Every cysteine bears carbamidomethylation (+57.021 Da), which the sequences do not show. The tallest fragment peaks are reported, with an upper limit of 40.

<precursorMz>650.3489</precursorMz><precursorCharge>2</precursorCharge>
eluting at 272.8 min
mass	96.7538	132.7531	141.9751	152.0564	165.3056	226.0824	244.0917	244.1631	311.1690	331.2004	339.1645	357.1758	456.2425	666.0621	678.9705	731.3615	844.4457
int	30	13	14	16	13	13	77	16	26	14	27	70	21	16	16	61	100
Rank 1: ENLVIAGGSQSPK
Confidence in the match: near certain
Mods: none
Explained intensity: 74%
Backbone bonds with an ion: 6 of 12
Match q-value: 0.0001
Protein: Translocon-associated protein subunit alpha (TRIADDRAFT_63858, B3RVF4)
Measured neutral mass: 1298.683 Da
Stretches of unproven order: E1-N2, A6-Q10, P12-K13
Annotation: 226.0824 is b(2)-H2O | 244.0917 is b(2) | 244.1631 is y(2) | 331.2004 is y(3) | 339.1645 is b(3)-H2O | 357.1758 is b(3) | 456.2425 is b(4) | 731.3615 is y(8) | 844.4457 is y(9)

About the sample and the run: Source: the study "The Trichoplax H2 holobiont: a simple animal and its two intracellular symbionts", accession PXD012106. Sampled organism(s): Trichoplax sp. H2. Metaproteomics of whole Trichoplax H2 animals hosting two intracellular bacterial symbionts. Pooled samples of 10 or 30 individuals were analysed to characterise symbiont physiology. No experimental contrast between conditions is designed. Digested with trypsin. Acquisition details: instrument Q Exactive, fragmentation HCD.